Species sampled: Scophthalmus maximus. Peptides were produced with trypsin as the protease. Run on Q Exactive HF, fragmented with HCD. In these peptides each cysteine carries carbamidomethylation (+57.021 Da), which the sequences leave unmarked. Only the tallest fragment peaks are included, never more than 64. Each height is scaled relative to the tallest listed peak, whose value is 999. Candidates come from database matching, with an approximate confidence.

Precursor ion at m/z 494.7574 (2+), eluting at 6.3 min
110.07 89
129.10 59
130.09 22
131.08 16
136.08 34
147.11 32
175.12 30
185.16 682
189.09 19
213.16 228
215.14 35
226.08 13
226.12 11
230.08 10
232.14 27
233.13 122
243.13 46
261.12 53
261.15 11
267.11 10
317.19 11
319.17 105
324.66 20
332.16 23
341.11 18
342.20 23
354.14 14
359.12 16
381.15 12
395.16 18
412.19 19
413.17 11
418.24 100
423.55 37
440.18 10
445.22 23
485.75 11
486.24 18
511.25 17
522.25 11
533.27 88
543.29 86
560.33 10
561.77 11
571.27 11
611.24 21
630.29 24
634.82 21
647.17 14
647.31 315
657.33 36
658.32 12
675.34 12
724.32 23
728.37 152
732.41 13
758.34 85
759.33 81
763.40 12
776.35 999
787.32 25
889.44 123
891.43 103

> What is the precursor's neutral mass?
987.500 Da. Working: subtract the proton mass 1.00728 from the m/z, then multiply by 2.

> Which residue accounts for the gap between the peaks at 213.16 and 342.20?
Subtraction gives 129.04, which matches the residue mass of glutamate (E) (129.04).

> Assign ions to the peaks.
175.12 is y(1) +R, 232.14 is y(2) +G, 319.17 is y(3) +S, 418.24 is y(4) +V, 533.27 is y(5) +D, 647.31 is y(6) +N, 776.35 is y(7) +E, 889.44 is y(8) +I, 445.22 is y(8) 2+, 213.16 is b(2) +VI, 342.20 is b(3) +E, 571.27 is b(5) +ND, 630.29 is y(6)-NH3, 758.34 is y(7)-H2O, 759.33 is y(7)-NH3, 185.16 is a(2), 485.75 is p-H2O 2+, 215.14 is internal IE-CO, 230.08 is internal ND, 243.13 is internal IE, 341.11 is internal END-H2O, 359.12 is internal END

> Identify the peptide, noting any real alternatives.
VIENDVSGR - 99%
Probably mixed in: SEHEQLLHSYNK (3+, m/z 495.58): 147.11 is y(1), 261.15 is y(2), 354.14 is b(3), 511.25 is y(4), 611.24 is b(5), 724.32 is b(6)